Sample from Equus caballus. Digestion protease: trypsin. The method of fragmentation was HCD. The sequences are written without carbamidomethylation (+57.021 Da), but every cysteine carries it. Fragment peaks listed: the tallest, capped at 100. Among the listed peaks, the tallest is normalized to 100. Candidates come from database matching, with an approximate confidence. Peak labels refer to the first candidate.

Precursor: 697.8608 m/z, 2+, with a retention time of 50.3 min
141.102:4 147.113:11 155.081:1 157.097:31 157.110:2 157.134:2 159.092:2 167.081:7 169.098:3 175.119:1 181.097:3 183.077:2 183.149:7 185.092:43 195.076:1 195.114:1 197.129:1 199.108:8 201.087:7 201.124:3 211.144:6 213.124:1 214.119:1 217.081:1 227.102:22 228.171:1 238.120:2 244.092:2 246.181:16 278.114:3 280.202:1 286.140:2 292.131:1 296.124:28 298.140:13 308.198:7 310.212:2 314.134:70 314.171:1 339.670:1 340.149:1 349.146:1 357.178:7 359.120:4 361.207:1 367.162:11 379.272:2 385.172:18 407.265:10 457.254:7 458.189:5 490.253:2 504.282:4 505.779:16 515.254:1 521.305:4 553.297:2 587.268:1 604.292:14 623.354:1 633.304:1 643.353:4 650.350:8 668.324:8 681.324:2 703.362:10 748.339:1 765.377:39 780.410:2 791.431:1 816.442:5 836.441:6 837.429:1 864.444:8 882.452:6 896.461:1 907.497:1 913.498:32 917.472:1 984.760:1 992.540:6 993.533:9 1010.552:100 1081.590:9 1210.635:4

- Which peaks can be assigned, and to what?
  147.113 y1, 246.181 y2, 361.207 y3, 490.253 y4, 604.292 y5, 703.362 y6, 816.442 y7, 913.498 y8, 457.254 y8 2+, 1010.552 y9, 505.779 y9 2+, 1081.590 y10, 1210.635 y11, 185.092 b2, 314.134 b3, 385.172 b4, 791.431 b8, 228.171 y2-H2O, 587.268 y5-NH3, 992.540 y9-H2O, 993.533 y9-NH3, 167.081 b2-H2O, 296.124 b3-H2O, 367.162 b4-H2O, 157.097 a2, 286.140 a3, 357.178 a4, 141.102 AP-CO internal, 169.098 AP internal, 183.077 EA-H2O internal, 183.149 PL-CO internal, 195.114 PP internal, 199.108 PE-CO internal, 201.087 EA internal, 211.144 PL internal, 214.119 VN internal, 227.102 PE internal, 244.092 NE internal, 298.140 PEA internal, 308.198 PPL internal, 310.212 PLV internal, 359.120 NED internal, 407.265 PPLV internal, 458.189 VNED internal, 521.305 PPLVN internal, 553.297 PLVNE internal, 650.350 PPLVNE internal, 668.324 PLVNED internal

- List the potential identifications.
  1) SPEAPPLVNEDVK (99%)

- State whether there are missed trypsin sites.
  It has none.

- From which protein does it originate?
  Dolichyl-diphosphooligosaccharide--protein glycosyltransferase subunit 1 (RPN1, A0A3Q2HGV6), residues 27 to 39.